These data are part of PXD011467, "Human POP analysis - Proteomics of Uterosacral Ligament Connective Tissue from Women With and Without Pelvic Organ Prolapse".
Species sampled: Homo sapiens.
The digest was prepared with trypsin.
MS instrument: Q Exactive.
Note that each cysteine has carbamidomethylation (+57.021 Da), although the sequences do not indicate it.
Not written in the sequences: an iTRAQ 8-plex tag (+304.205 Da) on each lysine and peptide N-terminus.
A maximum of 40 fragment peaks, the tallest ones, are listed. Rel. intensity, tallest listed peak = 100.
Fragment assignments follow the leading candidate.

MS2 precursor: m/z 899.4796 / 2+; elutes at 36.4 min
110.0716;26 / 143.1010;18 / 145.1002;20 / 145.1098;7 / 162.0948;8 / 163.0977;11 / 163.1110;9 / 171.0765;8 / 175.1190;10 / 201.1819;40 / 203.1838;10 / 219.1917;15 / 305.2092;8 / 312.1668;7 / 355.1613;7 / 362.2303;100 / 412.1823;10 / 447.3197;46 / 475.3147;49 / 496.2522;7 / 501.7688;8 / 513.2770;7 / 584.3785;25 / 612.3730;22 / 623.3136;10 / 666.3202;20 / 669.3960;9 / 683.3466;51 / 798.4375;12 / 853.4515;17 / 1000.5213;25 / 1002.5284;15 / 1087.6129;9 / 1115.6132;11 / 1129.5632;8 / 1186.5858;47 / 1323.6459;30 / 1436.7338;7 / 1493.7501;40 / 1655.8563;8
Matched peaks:
- b1, 362.23
- y7, 683.35
- b2, 475.31
- y12, 1186.59
- a2, 447.32
- y13, 1323.65
- immonium H, 110.07
- y10, 1000.52
- a3, 584.38
- b3, 612.37
- y7-NH3, 666.32
- y9, 853.45
- b7, 1002.53
- b5, 798.44
- b8, 1115.61
- int(P(+15.99)GP(+15.99)AG), 412.18
- y1, 175.12
- a8, 1087.61
- b4, 669.40
- y11, 1129.56
- int(P(+15.99)G), 171.08
- b7(2+), 501.77
- y3-NH3, 312.17
- int(P(+15.99)GP(+15.99)A), 355.16
- y14, 1436.73
- y5-NH3, 496.25
- y5, 513.28
Peptide matches:
- GLHGEFGLP(+15.99)GP(+15.99)AGPR (prob. 65%)
- GLHGEFGLP(+15.99)GPAGP(+15.99)R (prob. 10%)
Observed mass: 1796.945 Da